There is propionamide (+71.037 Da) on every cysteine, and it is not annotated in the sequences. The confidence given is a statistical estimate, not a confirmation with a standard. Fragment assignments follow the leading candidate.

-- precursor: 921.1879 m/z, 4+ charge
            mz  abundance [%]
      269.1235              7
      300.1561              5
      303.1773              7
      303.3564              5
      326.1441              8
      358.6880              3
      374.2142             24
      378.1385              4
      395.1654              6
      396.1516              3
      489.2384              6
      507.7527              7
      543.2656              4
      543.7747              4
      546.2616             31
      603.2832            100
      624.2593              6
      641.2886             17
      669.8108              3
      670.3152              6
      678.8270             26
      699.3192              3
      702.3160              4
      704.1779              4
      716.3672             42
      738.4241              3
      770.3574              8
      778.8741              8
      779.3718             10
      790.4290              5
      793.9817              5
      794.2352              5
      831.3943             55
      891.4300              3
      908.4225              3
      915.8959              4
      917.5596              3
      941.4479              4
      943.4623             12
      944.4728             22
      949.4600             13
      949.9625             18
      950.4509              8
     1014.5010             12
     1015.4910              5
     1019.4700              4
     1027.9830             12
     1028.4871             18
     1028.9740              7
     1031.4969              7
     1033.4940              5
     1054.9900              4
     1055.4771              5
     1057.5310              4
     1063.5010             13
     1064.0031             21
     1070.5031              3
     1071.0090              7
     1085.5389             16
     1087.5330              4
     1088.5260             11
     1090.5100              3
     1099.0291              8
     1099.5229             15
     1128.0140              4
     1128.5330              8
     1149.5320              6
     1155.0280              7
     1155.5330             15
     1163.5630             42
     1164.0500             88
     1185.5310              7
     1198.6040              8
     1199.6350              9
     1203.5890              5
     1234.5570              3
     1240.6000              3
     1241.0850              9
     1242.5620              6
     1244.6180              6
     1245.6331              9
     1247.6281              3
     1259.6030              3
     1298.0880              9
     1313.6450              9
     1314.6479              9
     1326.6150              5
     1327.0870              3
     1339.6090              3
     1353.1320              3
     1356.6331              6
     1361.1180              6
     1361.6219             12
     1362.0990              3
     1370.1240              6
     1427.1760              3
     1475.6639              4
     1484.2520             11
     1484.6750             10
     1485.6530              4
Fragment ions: 269.1235 = internal-PGN, 300.1561 = b3, 303.1773 = y3, 326.1441 = internal-PGNG, 358.6880 = y8^2+, 374.2142 = y4, 489.2384 = y5, 507.7527 = b9^2+, 543.2656 = b10^2+, 546.2616 = y6, 603.2832 = y7, 669.8108 = y15-H2O^2+, 670.3152 = y15-NH3^2+, 678.8270 = y15^2+, 702.3160 = b6, 716.3672 = y8, 770.3574 = b14-NH3^2+, 778.8741 = b14^2+, 779.3718 = b14^2+ isotope, 831.3943 = y9, 943.4623 = b8, 944.4728 = y10, 949.4600 = b18^2+, 949.9625 = b18^2+ isotope, 1014.5010 = b9, 1019.4700 = y22-NH3^2+, 1027.9830 = y22^2+, 1028.4871 = y22^2+ isotope, 1031.4969 = y11, 1033.4940 = b20^2+, 1054.9900 = y23-NH3^2+, 1063.5010 = y23^2+, 1064.0031 = y23^2+ isotope, 1070.5031 = y12-H2O, 1085.5389 = b10, 1088.5260 = y12, 1090.5100 = b21-NH3^2+, 1099.0291 = b21^2+, 1099.5229 = b21^2+ isotope, 1128.0140 = y24^2+, 1155.0280 = b22-NH3^2+, 1155.5330 = b22-NH3^2+ isotope, 1163.5630 = b22^2+, 1185.5310 = y13-NH3, 1198.6040 = b11, 1240.6000 = b24^2+, 1242.5620 = y26^2+, 1259.6030 = y14, 1313.6450 = b12, 1314.6479 = b12 isotope, 1339.6090 = y15-NH3, 1356.6331 = y15, 1361.1180 = b27-NH3^2+, 1361.6219 = y29-NH3^2+, 1370.1240 = y29^2+
Peptide: ADLMDRLQAALDNEAGGRPAMEPGNGSLDLGGDAAGR
Probability: 99%
Modified residues: none
Elemental formula: C149H245N49O56S2
Monoisotopic mass: 3680.7271 Da
Explained intensity: 69%
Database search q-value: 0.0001
Source protein: Heterogeneous nuclear ribonucleoprotein U (Hnrnpu, Q8VEK3)
Organism: Mus musculus
Neutral mass: 3680.722 Da
Order not shown by the fragments: A1-L3, M4-R6, L7-Q8, G16-R18, P19-A20, A35-R37

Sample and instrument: Organism of origin: Mus musculus. Sample details: strain: NIH-3T3; material: fibroblast cells; treatment: retroviral transduction of ARHGAP36-LAP; time: 24 hours after transduction; medium: DMEM with 10% calf serum; extract: LAP tandem affinity purification (anti-GFP and S-protein beads), on-bead digest. Proteins were subjected to digestion with trypsin.